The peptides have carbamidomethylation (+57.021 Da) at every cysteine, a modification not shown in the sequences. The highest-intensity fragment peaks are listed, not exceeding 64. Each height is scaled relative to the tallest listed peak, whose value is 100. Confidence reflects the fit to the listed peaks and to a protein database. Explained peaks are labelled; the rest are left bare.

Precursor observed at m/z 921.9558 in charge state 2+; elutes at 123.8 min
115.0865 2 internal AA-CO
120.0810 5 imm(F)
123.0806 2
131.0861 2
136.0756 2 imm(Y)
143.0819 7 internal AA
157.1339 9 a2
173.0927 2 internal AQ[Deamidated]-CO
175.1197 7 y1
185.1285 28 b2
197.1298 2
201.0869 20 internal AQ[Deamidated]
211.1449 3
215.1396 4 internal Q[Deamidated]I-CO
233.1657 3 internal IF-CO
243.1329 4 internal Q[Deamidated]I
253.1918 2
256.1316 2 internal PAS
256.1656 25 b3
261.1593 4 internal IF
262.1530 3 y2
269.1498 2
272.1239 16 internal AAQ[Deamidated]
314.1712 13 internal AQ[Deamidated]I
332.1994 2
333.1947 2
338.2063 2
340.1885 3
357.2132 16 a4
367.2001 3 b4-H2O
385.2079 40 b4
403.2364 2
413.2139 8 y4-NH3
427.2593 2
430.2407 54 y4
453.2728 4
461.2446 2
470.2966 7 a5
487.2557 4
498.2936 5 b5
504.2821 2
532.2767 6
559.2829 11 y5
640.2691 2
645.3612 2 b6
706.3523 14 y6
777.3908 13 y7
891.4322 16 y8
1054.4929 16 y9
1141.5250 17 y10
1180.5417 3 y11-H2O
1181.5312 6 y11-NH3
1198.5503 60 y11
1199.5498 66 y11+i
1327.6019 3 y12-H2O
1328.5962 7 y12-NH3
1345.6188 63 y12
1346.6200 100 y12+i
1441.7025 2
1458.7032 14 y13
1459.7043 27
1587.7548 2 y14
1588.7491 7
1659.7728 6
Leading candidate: LAAQ[Deamidated]IFGSYNAFEPASR (0.99)
Calculated mass: 1841.8948 Da
Precursor mass error: +1.2 ppm
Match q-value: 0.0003
Protein match: Cytochrome b-c1 complex subunit 1, mitochondrial (COR1, P07256)
Residues: 280-296
Neutral mass: 1841.897 Da
Residues whose order the peaks leave open: L1-A2, P14-A15

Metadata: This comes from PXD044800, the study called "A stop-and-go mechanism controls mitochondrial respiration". The biological source of the sample is Saccharomyces cerevisiae. Mitochondria solubilised in digitonin for blue-native PAGE slices, or in Laemmli buffer for SDS-PAGE sections; in-gel tryptic digestion; nano-LC C18 reversed phase; Orbitrap Exploris 480, positive mode, data-dependent HCD MS/MS, label-free. Experimental condition: material: mitochondria. For digestion, trypsin was used. Spectrometer: Orbitrap Exploris 480.